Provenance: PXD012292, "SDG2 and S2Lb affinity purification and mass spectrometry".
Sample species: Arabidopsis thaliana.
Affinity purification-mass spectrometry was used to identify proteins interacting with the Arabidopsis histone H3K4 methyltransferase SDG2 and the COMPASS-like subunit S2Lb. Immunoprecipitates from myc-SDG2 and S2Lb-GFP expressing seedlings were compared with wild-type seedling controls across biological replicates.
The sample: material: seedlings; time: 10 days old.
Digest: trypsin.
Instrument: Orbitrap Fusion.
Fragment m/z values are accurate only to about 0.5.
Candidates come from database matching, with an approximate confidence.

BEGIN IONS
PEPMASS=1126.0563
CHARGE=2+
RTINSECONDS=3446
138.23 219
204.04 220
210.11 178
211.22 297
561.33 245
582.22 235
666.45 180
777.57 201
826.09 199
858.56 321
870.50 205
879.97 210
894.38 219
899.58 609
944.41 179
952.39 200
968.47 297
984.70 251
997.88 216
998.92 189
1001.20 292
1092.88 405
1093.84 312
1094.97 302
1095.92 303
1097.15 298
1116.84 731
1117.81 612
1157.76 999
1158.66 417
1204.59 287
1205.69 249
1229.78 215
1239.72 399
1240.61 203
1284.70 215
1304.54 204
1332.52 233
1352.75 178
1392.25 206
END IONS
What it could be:
* LPIEEEQQQEQPLQLEDGK	90%
Molecular formula: C96H155N25O37
Calculated mass: 2250.1016 Da
Precursor mass error: -1.6 ppm
Cleavages seen: 6 of 18
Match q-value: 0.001
Protein match: AT-hook motif nuclear-localized protein 15 (AHL15, Q9M2S3)
Position in protein: 236-254
Measured neutral mass: 2250.098 Da
Residues whose order the peaks leave open: L1-P2, I3-E5, E6-Q8, Q9-Q11, P12-Q14, L15-D17, G18-K19
Ions assigned: 204.04 -> y2, 561.33 -> y5, 899.58 -> y8, 1284.70 -> y11, 211.22 -> b2, 582.22 -> b5, 1352.75 -> b11, 1116.84 -> parent-H2O²⁺